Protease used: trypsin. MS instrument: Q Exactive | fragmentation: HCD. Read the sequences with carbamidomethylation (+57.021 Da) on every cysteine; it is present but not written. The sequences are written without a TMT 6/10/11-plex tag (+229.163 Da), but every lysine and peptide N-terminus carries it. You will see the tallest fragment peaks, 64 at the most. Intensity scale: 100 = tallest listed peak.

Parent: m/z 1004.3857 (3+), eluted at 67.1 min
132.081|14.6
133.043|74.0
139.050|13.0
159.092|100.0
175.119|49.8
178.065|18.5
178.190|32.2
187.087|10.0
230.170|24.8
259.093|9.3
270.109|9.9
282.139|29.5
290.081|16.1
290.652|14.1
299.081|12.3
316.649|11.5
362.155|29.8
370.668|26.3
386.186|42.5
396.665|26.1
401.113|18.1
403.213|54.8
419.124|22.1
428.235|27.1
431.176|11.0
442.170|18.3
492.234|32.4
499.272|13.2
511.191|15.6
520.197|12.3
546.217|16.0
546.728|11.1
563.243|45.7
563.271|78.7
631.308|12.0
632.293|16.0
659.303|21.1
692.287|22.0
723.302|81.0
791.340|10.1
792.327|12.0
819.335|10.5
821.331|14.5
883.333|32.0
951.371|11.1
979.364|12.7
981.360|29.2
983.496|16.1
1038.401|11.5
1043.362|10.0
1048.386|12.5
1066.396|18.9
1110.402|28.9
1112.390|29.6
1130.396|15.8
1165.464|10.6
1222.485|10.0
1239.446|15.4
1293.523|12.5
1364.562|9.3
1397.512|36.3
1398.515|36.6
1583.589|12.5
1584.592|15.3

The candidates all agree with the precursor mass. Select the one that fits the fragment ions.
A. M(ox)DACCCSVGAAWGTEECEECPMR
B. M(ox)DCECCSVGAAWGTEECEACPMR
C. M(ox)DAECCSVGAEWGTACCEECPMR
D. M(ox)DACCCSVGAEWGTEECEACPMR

Option A, M(ox)DACCCSVGAAWGTEECEECPMR. A count of matched b and y ions gives 16 for A, 4 for B, 8 for C and 9 for D.

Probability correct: 99%
Peak labels:
mz,ion
133.043,imm. C(cam)
159.092,imm. W
175.119,y1
230.170,intact tag
259.093,internal-EE
290.081,internal-EC
386.186,y3-NH3
401.113,internal-EEC-H2O
403.213,y3
419.124,internal-EEC
428.235,b2-CH4SO
492.234,b2
499.272,b3-CH4SO
546.217,y4-NH3
563.243,y4
563.271,b3
659.303,b4-CH4SO
692.287,y5
723.302,b4
819.335,b5-CH4SO
821.331,y6
883.333,b5
979.364,b6-CH4SO
981.360,y7
1043.362,b6
1066.396,b7-CH4SO
1110.402,y8
1112.390,b7-H2O
1130.396,b7
1165.464,b8-CH4SO
1222.485,b9-CH4SO
1239.446,y9
1293.523,b10-CH4SO
1364.562,b11-CH4SO
1397.512,y11
1398.515,y11 iso1
1583.589,y12
1584.592,y12 iso1